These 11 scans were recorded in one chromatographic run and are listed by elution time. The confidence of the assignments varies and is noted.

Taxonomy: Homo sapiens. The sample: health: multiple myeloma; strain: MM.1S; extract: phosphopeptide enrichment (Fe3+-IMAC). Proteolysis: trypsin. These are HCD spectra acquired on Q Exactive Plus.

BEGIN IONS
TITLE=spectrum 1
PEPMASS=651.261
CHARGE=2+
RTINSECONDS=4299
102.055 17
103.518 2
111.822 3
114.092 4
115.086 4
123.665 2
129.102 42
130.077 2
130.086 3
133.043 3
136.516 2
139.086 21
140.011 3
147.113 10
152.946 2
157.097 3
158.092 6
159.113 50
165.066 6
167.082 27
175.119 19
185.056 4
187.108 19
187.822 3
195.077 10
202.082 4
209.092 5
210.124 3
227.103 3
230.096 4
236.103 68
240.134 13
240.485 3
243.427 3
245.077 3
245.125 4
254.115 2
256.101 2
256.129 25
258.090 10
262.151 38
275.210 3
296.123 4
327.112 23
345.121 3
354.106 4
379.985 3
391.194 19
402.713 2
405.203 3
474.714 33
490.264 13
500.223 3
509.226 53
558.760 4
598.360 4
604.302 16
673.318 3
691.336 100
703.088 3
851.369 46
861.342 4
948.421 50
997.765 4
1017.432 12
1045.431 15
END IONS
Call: SVS[Phospho]PC[Carbamidomethyl]SNVESR [high]
Monoisotopic mass: 1300.5119 Da
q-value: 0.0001
Explained peaks: 102.055 imm(E), 133.043 imm(C(cam)), 158.092 y1-NH3, 159.113 a2, 175.119 y1, 187.108 b2, 202.082 internal SN, 230.096 internal PC[Carbamidomethyl]-CO, 245.125 y2-NH3, 256.129 b3-H3PO4, 258.090 internal PC[Carbamidomethyl], 262.151 y2, 327.112 internal PC[Carbamidomethyl]S-H2O, 345.121 internal PC[Carbamidomethyl]S, 354.106 b3, 391.194 y3, 474.714 y8++, 490.264 y4, 509.226 y9-H3PO4++, 558.760 y10-H3PO4++, 604.302 y5, 691.336 y6, 851.369 y7, 948.421 y8

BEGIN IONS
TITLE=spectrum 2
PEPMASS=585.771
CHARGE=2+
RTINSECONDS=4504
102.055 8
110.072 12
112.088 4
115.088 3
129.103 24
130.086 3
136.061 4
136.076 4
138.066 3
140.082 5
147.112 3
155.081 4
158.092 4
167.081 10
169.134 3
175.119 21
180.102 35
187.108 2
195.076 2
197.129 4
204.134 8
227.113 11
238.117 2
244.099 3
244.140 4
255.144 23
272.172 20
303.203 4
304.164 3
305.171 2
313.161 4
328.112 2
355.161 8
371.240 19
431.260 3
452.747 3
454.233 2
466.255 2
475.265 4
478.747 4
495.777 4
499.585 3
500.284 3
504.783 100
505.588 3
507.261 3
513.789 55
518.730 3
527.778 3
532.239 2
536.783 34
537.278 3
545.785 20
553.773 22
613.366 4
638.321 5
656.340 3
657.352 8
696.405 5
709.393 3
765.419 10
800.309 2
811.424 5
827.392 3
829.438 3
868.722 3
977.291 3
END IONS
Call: SRS[Phospho]M[Oxidation]LEVPR [high]
Monoisotopic mass: 1169.5264 Da
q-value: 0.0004
Explained peaks: 102.055 imm(E), 112.088 imm(R-NH3), 158.092 y1-NH3, 175.119 y1, 227.113 b2-NH3, 244.140 b2, 255.144 y2-NH3, 272.172 y2, 313.161 b3-H3PO4, 371.240 y3, 500.284 y4, 536.783 precursor-H3PO4++, 553.773 precursor-CH4SO++, 613.366 y5, 696.405 y6-CH4SO, 800.309 b6

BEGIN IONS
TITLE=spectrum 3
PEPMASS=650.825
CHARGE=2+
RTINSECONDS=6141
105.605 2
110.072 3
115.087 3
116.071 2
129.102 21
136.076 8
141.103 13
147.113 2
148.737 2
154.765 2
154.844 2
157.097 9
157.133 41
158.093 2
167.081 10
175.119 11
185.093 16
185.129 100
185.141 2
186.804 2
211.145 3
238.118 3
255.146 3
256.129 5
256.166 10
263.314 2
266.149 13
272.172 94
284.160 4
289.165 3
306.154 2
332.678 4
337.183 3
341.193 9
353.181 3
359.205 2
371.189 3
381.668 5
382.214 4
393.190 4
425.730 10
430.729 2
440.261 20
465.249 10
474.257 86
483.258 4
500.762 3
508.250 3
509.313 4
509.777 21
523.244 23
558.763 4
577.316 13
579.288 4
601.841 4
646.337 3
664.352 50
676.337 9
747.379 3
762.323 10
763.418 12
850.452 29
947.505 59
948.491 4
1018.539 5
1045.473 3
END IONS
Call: LAAPSVSHVS[Phospho]PR [fairly high]
Monoisotopic mass: 1299.6337 Da
Explained peaks: 110.072 imm(H), 157.097 internal PS-CO, 157.133 a2, 158.093 y1-NH3, 167.081 internal PS-H2O, 175.119 y1, 185.093 internal PS, 185.129 b2, 238.118 internal APS-H2O, 255.146 y2-NH3, 256.129 internal APS, 256.166 b3, 266.149 internal PSV-H2O, 272.172 y2, 284.160 internal PSV, 332.678 y6-H3PO4++, 341.193 y3-H3PO4, 371.189 internal PSVS, 381.668 y6++, 425.730 y8-H3PO4++, 440.261 y4-H3PO4, 474.257 y9-H3PO4++, 508.250 internal PSVSH, 509.777 y10-H3PO4++, 523.244 y9++, 558.763 y10++, 577.316 y5-H3PO4, 601.841 precursor-H3PO4++, 664.352 y6-H3PO4, 762.323 y6, 850.452 y8-H3PO4, 947.505 y9-H3PO4, 1018.539 y10-H3PO4, 1045.473 y9

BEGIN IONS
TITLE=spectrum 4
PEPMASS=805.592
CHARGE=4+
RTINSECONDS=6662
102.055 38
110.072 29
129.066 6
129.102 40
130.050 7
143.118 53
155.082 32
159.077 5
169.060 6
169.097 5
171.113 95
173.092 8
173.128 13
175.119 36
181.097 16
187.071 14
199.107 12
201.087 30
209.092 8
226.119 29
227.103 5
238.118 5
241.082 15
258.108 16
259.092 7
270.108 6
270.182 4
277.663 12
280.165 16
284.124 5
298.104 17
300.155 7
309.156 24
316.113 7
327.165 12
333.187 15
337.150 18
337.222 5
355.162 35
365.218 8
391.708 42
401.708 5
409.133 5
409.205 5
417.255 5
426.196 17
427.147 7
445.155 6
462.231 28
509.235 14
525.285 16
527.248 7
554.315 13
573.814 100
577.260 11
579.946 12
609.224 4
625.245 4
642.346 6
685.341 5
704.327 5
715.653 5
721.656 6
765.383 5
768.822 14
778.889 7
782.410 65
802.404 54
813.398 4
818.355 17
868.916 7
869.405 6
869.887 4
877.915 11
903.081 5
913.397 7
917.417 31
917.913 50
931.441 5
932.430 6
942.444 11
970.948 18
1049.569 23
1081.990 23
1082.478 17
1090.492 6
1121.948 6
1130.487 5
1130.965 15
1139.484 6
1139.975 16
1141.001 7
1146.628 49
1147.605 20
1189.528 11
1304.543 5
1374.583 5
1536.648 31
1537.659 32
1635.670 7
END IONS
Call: VAEPGAEATS[Phospho]STGEES[Phospho]GSEHPPAVPMHNKR [very low]; VAEPGAEATSS[Phospho]TGEES[Phospho]GSEHPPAVPMHNKR [very low]; VAEPGAEAT[Phospho]SSTGEES[Phospho]GSEHPPAVPMHNKR [very low]; VAEPGAEATSST[Phospho]GEES[Phospho]GSEHPPAVPMHNKR [very low]
Explained peaks for the first candidate: 102.055 imm(E), 110.072 imm(H), 143.118 a2, 171.113 b2, 175.119 y1, 226.119 internal PGA, 258.108 internal GAE, 277.663 y4++, 284.124 internal EPG, 298.104 internal GEE-H2O, 300.155 b3, 316.113 internal GEE, 355.162 internal AEPG, 365.218 internal PPAV, 391.708 y6++, 417.255 y3, 426.196 internal PGAEA, 525.285 y9++, 527.248 internal PGAEAT, 554.315 y4, 573.814 y10++, 642.346 y11++, 765.383 y6-NH3, 778.889 y14++, 782.410 y6, 813.398 y15-H3PO4++, 877.915 y16-H3PO4++, 917.913 y16-H2O++, 942.444 y17-H3PO4++, 970.948 y18-H3PO4++, 1049.569 y9, 1146.628 y10

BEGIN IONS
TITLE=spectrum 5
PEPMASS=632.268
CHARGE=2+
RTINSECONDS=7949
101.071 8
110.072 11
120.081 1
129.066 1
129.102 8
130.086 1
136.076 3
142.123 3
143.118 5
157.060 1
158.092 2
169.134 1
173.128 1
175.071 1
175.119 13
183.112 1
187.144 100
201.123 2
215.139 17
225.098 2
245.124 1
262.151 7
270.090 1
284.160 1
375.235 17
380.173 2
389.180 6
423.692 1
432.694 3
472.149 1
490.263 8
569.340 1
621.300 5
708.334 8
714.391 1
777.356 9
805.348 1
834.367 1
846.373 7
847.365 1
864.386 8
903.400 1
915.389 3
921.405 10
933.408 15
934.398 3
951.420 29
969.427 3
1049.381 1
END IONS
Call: TLSSS[Phospho]SMDLSR [fairly high]
Monoisotopic mass: 1262.5214 Da
Explained peaks: 157.060 internal SS-H2O, 158.092 y1-NH3, 173.128 internal LS-CO, 175.071 internal SS, 175.119 y1, 183.112 internal LS-H2O, 187.144 a2, 201.123 internal LS, 215.139 b2, 245.124 y2-NH3, 262.151 y2, 284.160 b3-H2O, 375.235 y3, 389.180 y7-H3PO4++, 432.694 y8-H3PO4++, 490.263 y4, 621.300 y5, 708.334 y6, 777.356 y7-H3PO4, 864.386 y8-H3PO4, 951.420 y9-H3PO4

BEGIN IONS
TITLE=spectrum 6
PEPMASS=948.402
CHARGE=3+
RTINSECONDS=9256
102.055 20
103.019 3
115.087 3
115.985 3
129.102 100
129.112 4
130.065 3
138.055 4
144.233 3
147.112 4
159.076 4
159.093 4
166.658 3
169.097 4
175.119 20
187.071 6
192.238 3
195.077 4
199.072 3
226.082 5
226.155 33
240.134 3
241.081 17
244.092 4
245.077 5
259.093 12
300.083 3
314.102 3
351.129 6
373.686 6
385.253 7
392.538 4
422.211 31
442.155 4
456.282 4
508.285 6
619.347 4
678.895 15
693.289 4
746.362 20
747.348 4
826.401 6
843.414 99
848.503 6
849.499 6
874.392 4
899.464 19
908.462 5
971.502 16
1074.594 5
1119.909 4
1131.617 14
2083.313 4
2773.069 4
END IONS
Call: EDS[Phospho]MEDRGEEDDSLAIKPPQQMSR [low]; EDSMEDRGEEDDS[Phospho]LAIKPPQQMSR [very low]
Explained peaks for the first candidate: 102.055 a1, 129.112 imm(R), 175.119 y1, 245.077 b2, 314.102 b3-H3PO4, 373.686 y6++, 422.211 y7++, 746.362 y6, 843.414 y7, 971.502 y8

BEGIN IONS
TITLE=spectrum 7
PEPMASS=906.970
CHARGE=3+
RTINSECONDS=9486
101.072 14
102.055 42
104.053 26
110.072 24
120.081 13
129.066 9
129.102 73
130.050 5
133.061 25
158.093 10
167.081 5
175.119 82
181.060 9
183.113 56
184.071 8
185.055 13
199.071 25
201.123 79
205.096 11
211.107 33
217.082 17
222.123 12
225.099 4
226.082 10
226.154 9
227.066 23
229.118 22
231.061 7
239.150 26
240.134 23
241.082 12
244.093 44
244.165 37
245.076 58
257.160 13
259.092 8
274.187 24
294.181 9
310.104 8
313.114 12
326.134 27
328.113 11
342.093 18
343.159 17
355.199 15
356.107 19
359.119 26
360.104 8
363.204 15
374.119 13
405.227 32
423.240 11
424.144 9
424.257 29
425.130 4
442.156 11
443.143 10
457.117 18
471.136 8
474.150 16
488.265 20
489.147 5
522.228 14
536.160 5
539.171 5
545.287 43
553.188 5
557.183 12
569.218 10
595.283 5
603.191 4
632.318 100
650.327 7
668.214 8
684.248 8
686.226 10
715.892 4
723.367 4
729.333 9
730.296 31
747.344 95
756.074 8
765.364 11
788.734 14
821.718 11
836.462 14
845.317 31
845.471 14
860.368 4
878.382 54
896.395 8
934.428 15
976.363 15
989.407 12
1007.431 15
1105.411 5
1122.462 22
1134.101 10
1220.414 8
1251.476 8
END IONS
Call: EVDQDDEENS[Phospho]EEDEMDSGT[Phospho]MVR [high]
Monoisotopic mass: 2717.8871 Da
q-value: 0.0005
Explained peaks: 101.072 imm(Q), 102.055 a1, 104.053 imm(M), 158.093 y1-NH3, 175.119 y1, 201.123 a2, 211.107 b2-H2O, 217.082 internal DE-CO, 227.066 internal DE-H2O, 229.118 b2, 231.061 internal DD, 241.082 internal EE-H2O, 244.093 internal DQ, 245.076 internal DE, 257.160 y2-NH3, 259.092 internal EE, 274.187 y2, 326.134 b3-H2O, 342.093 internal DDE-H2O, 343.159 internal VDQ, 356.107 internal DEE-H2O, 359.119 internal DQD, 360.104 internal DDE, 374.119 internal DEE, 405.227 y3, 457.117 internal SGT[Phospho]M, 474.150 internal DQDD, 488.265 y4-H3PO4, 489.147 internal DDEE, 545.287 y5-H3PO4, 569.218 b5-H2O, 632.318 y6-H3PO4, 684.248 b6-H2O, 730.296 y6, 747.344 y7-H3PO4, 845.317 y7, 878.382 y8-H3PO4, 976.363 y8, 1007.431 y9-H3PO4, 1105.411 y9, 1122.462 y10-H3PO4

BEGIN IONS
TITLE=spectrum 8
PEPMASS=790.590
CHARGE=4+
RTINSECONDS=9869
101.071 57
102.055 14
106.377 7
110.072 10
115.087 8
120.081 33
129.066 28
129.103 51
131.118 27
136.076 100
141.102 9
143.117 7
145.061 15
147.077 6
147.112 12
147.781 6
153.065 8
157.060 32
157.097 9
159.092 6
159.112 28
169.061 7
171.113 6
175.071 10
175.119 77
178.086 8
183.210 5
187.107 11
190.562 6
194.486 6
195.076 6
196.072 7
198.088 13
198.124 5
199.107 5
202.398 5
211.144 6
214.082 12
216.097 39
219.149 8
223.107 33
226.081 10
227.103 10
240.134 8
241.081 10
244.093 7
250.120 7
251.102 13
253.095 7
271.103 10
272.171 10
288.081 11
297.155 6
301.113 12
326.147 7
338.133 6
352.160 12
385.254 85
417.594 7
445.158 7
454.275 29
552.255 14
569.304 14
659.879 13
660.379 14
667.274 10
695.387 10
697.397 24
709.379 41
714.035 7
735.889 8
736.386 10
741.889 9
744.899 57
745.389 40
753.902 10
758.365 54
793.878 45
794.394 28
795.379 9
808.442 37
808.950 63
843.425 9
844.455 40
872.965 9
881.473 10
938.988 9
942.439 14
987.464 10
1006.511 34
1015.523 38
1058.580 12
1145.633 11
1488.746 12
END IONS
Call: YSQGDDDGSSSSGGSSVAGSQSTLFKDS[Phospho]PLR [fairly high]
Monoisotopic mass: 3158.3313 Da
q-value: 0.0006
Explained peaks: 101.071 imm(Q), 120.081 imm(F), 129.066 internal AG, 136.076 imm(Y), 143.117 internal VA-CO, 145.061 internal GS, 147.077 internal SS-CO, 157.060 internal SS-H2O, 159.112 internal SV-CO, 171.113 internal VA, 175.071 internal SS, 175.119 y1, 187.107 internal SV, 198.088 internal SQ-H2O, 211.144 internal PL, 216.097 internal SQ, 223.107 a2, 251.102 b2, 288.081 internal GDD, 301.113 internal QGD, 385.254 y3, 454.275 y4-H3PO4, 552.255 y4, 569.304 y5-H3PO4, 667.274 y5, 697.397 y6-H3PO4, 709.379 y13-H3PO4++, 744.899 y14-H3PO4++, 758.365 y13++, 793.878 y14++, 795.379 y6, 843.425 y15++, 844.455 y7-H3PO4, 881.473 y17-H3PO4++, 942.439 y7, 987.464 y19++, 1058.580 y9-H3PO4, 1145.633 y10-H3PO4

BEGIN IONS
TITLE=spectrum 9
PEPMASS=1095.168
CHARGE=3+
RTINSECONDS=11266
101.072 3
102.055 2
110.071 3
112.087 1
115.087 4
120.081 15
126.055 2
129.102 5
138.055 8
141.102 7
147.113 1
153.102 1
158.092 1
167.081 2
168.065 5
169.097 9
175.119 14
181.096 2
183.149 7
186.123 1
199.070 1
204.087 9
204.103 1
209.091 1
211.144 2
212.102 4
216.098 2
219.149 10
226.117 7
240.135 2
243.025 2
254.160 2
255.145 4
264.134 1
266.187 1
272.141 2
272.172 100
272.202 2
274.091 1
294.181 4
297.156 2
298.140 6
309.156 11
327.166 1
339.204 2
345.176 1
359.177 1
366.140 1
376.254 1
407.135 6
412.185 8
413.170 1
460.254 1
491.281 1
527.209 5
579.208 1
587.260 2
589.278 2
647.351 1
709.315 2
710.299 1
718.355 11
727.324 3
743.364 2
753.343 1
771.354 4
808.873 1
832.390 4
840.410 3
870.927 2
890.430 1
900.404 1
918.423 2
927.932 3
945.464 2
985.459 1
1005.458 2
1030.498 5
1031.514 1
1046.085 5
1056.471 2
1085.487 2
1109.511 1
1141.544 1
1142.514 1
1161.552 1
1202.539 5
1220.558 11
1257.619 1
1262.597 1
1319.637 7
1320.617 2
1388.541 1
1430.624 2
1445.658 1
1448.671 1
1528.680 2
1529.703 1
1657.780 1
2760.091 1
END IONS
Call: GSLSTTSHFSSQPQT[Phospho]PIQGTSELNPFSDPR [high]
Monoisotopic mass: 3282.4830 Da
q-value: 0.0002
Explained peaks: 101.072 imm(Q), 102.055 imm(E), 110.071 imm(H), 112.087 imm(R-NH3), 120.081 imm(F), 158.092 y1-NH3, 175.119 y1, 183.149 internal PI-CO, 211.144 internal PI, 212.102 internal NP, 216.098 internal SQ, 226.117 internal QP, 240.135 b3-H2O, 254.160 y2-H2O, 255.145 y2-NH3, 272.172 y2, 327.166 b4-H2O, 339.204 internal PIQ, 345.176 b4, 718.355 y6, 743.364 a8, 753.343 b8-H2O, 771.354 b8, 832.390 y7, 870.927 y16-H3PO4++, 890.430 a9, 900.404 b9-H2O, 918.423 b9, 945.464 y8, 1005.458 b10, 1161.552 y10, 1202.539 b12-H2O, 1220.558 b12, 1262.597 y11, 1319.637 y12, 1445.658 b14, 1528.680 b15-H3PO4

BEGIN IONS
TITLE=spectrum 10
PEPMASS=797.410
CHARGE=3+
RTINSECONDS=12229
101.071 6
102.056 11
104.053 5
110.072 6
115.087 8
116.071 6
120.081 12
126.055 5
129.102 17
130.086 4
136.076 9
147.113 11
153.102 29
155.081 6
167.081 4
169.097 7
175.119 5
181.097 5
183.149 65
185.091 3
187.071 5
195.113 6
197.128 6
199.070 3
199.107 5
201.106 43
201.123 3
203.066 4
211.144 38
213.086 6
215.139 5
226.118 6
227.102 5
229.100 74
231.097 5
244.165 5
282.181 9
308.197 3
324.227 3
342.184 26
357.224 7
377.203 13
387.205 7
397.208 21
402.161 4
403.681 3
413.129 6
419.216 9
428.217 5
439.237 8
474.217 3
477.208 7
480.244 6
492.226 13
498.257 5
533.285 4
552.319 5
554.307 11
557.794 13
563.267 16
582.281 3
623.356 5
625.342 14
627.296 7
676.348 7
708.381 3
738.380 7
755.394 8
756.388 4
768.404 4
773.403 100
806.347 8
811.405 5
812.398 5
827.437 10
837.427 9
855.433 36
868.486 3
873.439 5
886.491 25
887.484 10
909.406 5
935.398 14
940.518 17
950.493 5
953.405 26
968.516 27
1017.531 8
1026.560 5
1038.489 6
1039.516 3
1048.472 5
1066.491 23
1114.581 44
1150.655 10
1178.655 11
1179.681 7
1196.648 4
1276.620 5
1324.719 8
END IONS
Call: LSRQS[Phospho]ATEIPLPMLPLADTEK [fairly high]
Monoisotopic mass: 2389.1964 Da
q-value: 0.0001
Explained peaks: 101.071 imm(Q), 102.056 imm(E), 104.053 imm(M), 129.102 y1-H2O, 130.086 y1-NH3, 147.113 y1, 183.149 internal IP-CO, 187.071 internal AD, 201.106 internal PM-CO, 201.123 b2, 211.144 internal IP, 213.086 internal TE-H2O, 229.100 internal PM, 231.097 internal TE, 282.181 internal PLA, 308.197 internal PLP, 324.227 internal IPL, 342.184 internal LPM, 357.224 b3, 377.203 y3, 387.205 y7++, 397.208 internal PLAD, 403.681 b7-H2O++, 428.217 b8-H3PO4++, 439.237 internal PLPM, 474.217 y4-H2O, 477.208 b8++, 492.226 y4, 498.257 internal PLADT, 533.285 b10-H3PO4++, 552.319 internal PLPML, 554.307 b5-H3PO4, 557.794 y10++, 563.267 y5, 582.281 b10++, 623.356 internal PMLPLA, 625.342 b6-H3PO4, 627.296 internal PLADTE, 676.348 y6, 755.394 y7-H2O, 773.403 y7, 806.347 b7-H2O, 855.433 b8-H3PO4, 868.486 y8-H2O, 886.491 y8, 935.398 b8-H2O, 953.405 b8, 968.516 b9-H3PO4, 1017.531 y9, 1048.472 b9-H2O, 1066.491 b9, 1114.581 y10, 1178.655 b11-H3PO4, 1276.620 b11, 1324.719 y12

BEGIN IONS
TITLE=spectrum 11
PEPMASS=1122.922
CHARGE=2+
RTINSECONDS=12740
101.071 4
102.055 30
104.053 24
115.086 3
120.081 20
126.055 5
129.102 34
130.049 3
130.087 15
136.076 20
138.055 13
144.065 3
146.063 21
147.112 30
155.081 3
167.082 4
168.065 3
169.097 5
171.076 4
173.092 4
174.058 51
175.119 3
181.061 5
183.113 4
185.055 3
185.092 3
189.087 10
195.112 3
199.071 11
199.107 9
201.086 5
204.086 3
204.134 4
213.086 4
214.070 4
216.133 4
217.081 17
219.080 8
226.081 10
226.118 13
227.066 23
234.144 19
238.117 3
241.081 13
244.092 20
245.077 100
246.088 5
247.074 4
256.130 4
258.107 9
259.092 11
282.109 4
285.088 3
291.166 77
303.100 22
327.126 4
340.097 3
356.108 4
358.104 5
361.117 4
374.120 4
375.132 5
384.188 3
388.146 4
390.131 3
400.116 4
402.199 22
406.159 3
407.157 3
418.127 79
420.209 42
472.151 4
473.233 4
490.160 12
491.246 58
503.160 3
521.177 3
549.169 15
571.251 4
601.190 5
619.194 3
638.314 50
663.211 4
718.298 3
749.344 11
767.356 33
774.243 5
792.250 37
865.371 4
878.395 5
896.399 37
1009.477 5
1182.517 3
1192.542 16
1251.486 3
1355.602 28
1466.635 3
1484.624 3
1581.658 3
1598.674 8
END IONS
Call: [Acetyl]-MEDMNEYS[Phospho]NIEEFAEGSK [high]
Monoisotopic mass: 2243.8276 Da
Explained peaks: 102.055 imm(E), 104.053 imm(M), 120.081 imm(F), 129.102 y1-H2O, 130.087 y1-NH3, 136.076 imm(Y), 146.063 a1, 147.112 y1, 173.092 internal AE-CO, 174.058 b1, 201.086 internal AE, 216.133 y2-H2O, 217.081 internal ED-CO, 219.080 internal DM-CO, 226.081 internal NE-H2O, 227.066 internal ED-H2O, 234.144 y2, 241.081 internal EE-H2O, 244.092 internal NE, 245.077 internal ED, 246.088 internal MN, 247.074 internal DM, 258.107 internal AEG, 259.092 internal EE, 285.088 b2-H2O, 291.166 y3, 303.100 b2, 361.117 internal DMN, 375.132 internal MNE, 390.131 a3, 400.116 b3-H2O, 402.199 y4-H2O, 406.159 internal EEF, 407.157 internal NEY, 418.127 b3, 420.209 y4, 473.233 y5-H2O, 490.160 internal EDMN, 491.246 y5, 549.169 b4, 638.314 y6, 663.211 b5, 718.298 y12-H2O++, 749.344 y7-H2O, 767.356 y7, 774.243 b6-H2O, 792.250 b6, 865.371 y15-H3PO4++, 878.395 y8-H2O, 896.399 y8, 1009.477 y9, 1192.542 y11-H3PO4, 1355.602 y12-H3PO4